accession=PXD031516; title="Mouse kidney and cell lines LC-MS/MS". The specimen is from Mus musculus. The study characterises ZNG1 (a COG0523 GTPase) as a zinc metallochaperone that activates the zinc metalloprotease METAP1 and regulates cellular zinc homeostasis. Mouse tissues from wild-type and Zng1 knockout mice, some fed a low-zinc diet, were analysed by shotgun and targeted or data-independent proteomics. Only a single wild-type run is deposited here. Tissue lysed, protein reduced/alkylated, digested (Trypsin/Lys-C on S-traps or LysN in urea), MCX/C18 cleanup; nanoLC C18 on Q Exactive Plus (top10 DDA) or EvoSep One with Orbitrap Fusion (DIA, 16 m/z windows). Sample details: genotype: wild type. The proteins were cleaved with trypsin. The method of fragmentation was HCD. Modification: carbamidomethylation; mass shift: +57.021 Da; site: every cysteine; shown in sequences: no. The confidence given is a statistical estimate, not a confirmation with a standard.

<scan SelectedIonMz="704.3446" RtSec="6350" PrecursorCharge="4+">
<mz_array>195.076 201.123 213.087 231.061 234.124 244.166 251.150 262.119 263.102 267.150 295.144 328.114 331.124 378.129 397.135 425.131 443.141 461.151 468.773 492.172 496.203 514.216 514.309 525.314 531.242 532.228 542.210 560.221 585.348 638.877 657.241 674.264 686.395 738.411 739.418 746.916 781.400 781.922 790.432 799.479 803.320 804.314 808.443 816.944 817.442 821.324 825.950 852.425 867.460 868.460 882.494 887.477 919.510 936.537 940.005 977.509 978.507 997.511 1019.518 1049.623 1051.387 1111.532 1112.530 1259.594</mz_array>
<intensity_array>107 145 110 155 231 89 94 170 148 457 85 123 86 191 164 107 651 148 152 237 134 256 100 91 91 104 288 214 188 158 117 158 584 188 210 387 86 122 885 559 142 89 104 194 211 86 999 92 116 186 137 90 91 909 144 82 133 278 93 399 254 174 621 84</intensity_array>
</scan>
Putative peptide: ETDDVNFDDIASSENLLHLTANRPK
Conf.: secure
Other possibilities: none
Monoisotopic mass: 2813.3468 Da | Intensity explained: 72% | Bonds covered: 17 of 24 | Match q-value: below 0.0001 | Organism: Mus musculus | Residues the ladder does not order: E1-D4, S13-E14, N15-L16, N22-R23, P24-K25
Peak assignments: 244.166 is y2, 514.309 is y4, 585.348 is y5, 686.395 is y6, 799.479 is y7, 936.537 is y8, 468.773 is y8++, 1049.623 is y9, 525.314 is y9++, 638.877 is y11++, 746.916 is y13++, 790.432 is y14++, 825.950 is y15++, 882.494 is y16++, 940.005 is y17++, 997.511 is y18++, 461.151 is b4, 560.221 is b5, 674.264 is b6, 1051.387 is b9, 919.510 is y8-NH3, 781.922 is y14-NH3++, 816.944 is y15-H2O++, 817.442 is y15-NH3++, 213.087 is b2-H2O, 328.114 is b3-H2O, 443.141 is b4-H2O, 542.210 is b5-H2O, 657.241 is b6-NH3, 803.320 is b7-H2O, 532.228 is a5, 231.061 is int(DD), 234.124 is int(NF-CO), 251.150 is int(LH), 262.119 is int(NF), 263.102 is int(FD), 331.124 is int(SEN), 378.129 is int(FDD), 492.172 is int(NFDD)